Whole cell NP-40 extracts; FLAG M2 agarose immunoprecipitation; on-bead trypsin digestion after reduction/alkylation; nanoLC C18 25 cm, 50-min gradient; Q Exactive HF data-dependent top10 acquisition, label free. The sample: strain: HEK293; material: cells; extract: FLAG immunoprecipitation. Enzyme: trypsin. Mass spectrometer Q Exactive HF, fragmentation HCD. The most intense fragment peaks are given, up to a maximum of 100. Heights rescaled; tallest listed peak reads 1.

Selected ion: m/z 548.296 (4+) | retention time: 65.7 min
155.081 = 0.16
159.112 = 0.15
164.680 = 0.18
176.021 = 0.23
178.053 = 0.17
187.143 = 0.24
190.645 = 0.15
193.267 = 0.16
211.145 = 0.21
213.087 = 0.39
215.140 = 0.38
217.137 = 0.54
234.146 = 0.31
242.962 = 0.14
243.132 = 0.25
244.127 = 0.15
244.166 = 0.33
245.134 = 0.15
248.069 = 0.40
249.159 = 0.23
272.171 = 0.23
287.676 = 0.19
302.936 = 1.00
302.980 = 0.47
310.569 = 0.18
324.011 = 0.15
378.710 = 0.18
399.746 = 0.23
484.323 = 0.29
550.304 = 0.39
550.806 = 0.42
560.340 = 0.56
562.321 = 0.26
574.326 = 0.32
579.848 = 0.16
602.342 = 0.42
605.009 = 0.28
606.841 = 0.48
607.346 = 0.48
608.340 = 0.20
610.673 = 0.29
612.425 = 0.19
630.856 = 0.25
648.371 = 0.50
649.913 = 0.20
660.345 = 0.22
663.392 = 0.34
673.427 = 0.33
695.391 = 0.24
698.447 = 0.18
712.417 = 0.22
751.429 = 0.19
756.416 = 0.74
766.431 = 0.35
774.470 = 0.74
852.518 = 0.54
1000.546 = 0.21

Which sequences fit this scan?
SC(cam)LEQAKLLFSDGEKVIPR
Conf.: 99%
Other candidates: none

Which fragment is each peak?
248.069 is b2, 272.171 is y2, 399.746 is y7^2, 484.323 is y4, 610.673 is y16^3, 612.425 is y5, 630.856 is y11^2, 648.371 is y17^3, 751.429 is y13^2, 1000.546 is y9
Another precursor seems to contribute: AFRNIPGITLLNVSK (3+), giving 234.146 is y2, 560.340 is y5, 602.342 is b5, 673.427 is y6, 756.416 is b7, 774.470 is y7